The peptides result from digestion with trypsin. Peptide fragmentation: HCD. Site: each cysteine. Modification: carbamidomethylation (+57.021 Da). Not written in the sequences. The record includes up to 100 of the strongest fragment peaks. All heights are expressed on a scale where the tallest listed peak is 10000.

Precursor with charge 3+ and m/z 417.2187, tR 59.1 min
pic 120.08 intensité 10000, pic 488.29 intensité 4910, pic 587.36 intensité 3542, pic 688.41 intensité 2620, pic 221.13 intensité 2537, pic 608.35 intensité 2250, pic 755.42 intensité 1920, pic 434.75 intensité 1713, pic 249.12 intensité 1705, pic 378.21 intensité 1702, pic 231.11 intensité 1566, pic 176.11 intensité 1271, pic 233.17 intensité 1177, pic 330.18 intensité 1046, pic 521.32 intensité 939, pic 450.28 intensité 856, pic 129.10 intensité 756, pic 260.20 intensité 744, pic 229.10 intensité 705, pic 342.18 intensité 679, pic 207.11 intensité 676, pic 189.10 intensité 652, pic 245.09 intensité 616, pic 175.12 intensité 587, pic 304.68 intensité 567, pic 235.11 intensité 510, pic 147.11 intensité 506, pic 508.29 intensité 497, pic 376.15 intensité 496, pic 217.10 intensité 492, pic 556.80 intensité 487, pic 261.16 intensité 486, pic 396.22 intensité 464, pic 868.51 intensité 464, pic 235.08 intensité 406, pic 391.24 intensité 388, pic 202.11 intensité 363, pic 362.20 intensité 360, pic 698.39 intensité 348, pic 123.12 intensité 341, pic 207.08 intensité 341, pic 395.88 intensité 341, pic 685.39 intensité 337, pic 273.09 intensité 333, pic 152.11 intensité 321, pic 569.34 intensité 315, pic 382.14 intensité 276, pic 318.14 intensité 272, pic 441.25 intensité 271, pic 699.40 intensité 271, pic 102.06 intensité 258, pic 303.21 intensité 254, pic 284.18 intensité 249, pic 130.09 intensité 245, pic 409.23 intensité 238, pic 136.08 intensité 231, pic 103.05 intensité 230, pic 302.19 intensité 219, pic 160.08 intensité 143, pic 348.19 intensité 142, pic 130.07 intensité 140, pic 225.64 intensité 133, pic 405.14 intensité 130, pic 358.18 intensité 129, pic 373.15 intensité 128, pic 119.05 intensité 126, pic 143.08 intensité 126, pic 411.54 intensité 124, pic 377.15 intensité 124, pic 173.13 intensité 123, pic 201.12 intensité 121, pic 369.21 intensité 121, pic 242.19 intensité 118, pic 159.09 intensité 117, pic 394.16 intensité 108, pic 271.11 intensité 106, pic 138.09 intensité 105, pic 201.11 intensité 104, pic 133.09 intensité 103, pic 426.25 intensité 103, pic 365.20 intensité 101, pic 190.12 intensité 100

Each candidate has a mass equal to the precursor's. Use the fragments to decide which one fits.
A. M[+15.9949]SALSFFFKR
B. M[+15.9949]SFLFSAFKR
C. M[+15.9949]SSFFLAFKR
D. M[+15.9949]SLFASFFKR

Choice B, M[+15.9949]SFLFSAFKR.

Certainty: high
Ion assignments: 120.08 (immonium F), 175.12 (y1), 207.08 (a2), 225.64 (y3(2+)), 235.08 (b2), 261.16 (y4(2+)), 303.21 (y2), 304.68 (y5(2+)), 318.14 (b3-CH4SO), 330.18 (int(SFL-H2O)), 348.19 (int(SFL)), 369.21 (y6-H2O(2+)), 378.21 (y6(2+)), 382.14 (b3), 395.88 (precursor-CH4SO(3+)), 396.22 (precursor-CH4SO(3+) iso1), 411.54 (precursor-NH3(3+)), 426.25 (y7-NH3(2+)), 434.75 (y7(2+)), 450.28 (y3), 508.29 (y8(2+)), 521.32 (y4), 608.35 (y5), 755.42 (y6), 868.51 (y7)